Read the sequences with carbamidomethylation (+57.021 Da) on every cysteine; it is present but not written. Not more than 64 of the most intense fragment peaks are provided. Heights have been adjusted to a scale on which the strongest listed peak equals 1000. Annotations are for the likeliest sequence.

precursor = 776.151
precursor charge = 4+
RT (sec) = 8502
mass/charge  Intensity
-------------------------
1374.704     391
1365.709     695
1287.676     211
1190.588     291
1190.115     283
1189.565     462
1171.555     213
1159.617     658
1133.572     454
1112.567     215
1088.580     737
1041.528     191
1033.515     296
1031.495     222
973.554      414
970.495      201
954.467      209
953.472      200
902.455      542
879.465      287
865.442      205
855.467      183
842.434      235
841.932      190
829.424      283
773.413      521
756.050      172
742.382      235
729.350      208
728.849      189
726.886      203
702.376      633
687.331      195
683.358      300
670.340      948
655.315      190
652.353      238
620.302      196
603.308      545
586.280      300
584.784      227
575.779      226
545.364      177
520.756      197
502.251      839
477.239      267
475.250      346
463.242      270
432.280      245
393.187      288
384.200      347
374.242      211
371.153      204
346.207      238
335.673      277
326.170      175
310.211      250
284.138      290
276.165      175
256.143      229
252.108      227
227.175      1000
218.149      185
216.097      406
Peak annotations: {"b2": 227.175, "y3": 346.207, "b3": 374.242, "y4": 475.250, "y5-NH3": 586.280, "y5": 603.308, "b12++": 687.331, "y6": 702.376, "y7": 773.413, "b15-H2O++": 841.932, "b15-H2O++ M+1": 842.434, "y8": 902.455, "y9": 1031.495, "y11-H2O": 1171.555, "y11": 1189.565}
Peptide candidates:
- IIFPTADDKDQELITVIGTEEAVQEAQK	high
Modified residues: none
Bonds covered: 11 of 27
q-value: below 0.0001
Protein match: Vigilin (HDLBP, A0A671VJ82)
Location: 765-792
Species: Sparus aurata
Precursor neutral mass: 3100.575 Da
Likely also present: NSPLVSQLSLYDIAHTPGVAADLSHIETR, 4+, precursor 776.91. Ions: y2 276.165, y6 742.382, y7 855.467, y8 970.495, y9 1041.528, y10 1112.567, y13 1365.709

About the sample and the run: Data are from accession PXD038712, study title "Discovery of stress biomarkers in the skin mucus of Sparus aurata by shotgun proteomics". Sample origin: Sparus aurata. Experimental condition: material: skin mucus; treatment: hypoxia. The digesting enzyme was trypsin. Measurements were performed with Q Exactive as the instrument.